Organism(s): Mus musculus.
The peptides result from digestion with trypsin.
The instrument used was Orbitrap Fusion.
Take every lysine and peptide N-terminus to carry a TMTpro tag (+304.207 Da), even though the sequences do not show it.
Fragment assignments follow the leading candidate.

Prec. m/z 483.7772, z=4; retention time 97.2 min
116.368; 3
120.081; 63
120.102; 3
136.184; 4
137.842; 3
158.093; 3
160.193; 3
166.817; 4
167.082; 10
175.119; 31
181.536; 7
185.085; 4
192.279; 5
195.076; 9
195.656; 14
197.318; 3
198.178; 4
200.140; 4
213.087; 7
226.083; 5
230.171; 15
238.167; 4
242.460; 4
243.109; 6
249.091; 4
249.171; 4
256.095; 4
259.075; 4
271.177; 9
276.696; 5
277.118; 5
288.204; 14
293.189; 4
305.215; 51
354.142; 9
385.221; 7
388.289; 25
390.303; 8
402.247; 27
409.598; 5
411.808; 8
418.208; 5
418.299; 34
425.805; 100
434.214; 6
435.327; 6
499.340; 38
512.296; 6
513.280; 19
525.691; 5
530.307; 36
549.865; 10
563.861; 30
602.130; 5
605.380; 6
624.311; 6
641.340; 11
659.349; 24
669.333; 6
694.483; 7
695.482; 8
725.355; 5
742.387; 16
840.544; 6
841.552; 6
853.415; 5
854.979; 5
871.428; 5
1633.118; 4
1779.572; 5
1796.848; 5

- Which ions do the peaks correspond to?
  b2 2+ (425.805); immonium F (120.081); intact tag (305.215); b3 2+ (499.340); y4 (530.307); b1 (418.299); y1 (175.119); b4 2+ (563.861); y3 (402.247); y5 (659.349); y4-NH3 (513.280); y6-CH4SO (742.387); y2 (288.204); y5-H2O (641.340); y2-NH3 (271.177); a1 (390.303); y3-NH3 (385.221); int. QN (243.109); y4-H2O (512.296); int. FE (277.118); y7-CH4SO (871.428); y1-NH3 (158.093)

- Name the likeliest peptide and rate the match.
  IKFEM[Oxidation]EQNLR (almost certain)